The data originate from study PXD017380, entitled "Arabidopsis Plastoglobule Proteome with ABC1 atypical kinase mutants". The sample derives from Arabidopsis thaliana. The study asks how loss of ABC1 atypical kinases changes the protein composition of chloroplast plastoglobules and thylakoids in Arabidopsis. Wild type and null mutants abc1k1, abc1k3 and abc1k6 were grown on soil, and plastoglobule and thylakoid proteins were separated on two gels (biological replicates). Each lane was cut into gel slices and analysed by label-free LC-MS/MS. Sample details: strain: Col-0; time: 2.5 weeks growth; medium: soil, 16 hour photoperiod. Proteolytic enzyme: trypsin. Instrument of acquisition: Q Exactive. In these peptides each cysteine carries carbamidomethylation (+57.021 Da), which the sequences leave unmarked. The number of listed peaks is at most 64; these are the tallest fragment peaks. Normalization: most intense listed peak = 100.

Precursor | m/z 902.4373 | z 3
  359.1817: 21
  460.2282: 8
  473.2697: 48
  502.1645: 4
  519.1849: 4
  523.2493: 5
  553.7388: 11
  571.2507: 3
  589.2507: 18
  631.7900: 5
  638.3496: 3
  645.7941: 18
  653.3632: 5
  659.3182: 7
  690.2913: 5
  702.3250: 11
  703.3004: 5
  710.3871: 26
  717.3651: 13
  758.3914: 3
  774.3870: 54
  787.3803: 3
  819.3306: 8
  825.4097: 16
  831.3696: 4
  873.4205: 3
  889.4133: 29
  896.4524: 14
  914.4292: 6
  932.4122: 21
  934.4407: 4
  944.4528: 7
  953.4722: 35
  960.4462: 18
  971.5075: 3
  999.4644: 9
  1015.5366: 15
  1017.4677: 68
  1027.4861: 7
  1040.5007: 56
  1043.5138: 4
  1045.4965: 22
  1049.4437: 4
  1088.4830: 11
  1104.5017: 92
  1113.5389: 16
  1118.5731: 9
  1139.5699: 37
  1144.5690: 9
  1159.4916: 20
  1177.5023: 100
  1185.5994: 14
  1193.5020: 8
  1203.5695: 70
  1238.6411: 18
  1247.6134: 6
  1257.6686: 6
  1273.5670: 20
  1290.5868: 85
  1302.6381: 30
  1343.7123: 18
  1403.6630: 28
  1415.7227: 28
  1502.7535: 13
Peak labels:
y4 473.2697
y6 717.3651
y7 774.3870
y8 889.4133
y9 960.4462
y10 1017.4677
y11 1104.5017
y12 1203.5695
y13 1302.6381
y14 1415.7227
b3 359.1817
b4 460.2282
b7 659.3182
b8 787.3803
b10 1049.4437
b12 1177.5023
b13 1290.5868
b14 1403.6630
b15 1502.7535
y6-CH4SO 653.3632
y7-CH4SO 710.3871
y8-CH4SO 825.4097
y9-CH4SO 896.4524
y10-CH4SO 953.4722
y10-H2O 999.4644
y11-CH4SO 1040.5007
y12-CH4SO 1139.5699
y13-CH4SO 1238.6411
b6-NH3 571.2507
b12-H2O 1159.4916
b13-NH3 1273.5670
Proposed sequence: NMITGAAQM(ox)DGAILVVSGADGPM(ox)PQTK
P(correct): 0.99
Runners-up: none close
PTMs: oxidation on M9 and oxidation on M23
Elemental formula: C112H189N31O40S3
Calculated mass: 2704.2870 Da
Backbone bonds with an ion: 16 of 26
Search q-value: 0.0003
Neutral mass: 2704.290 Da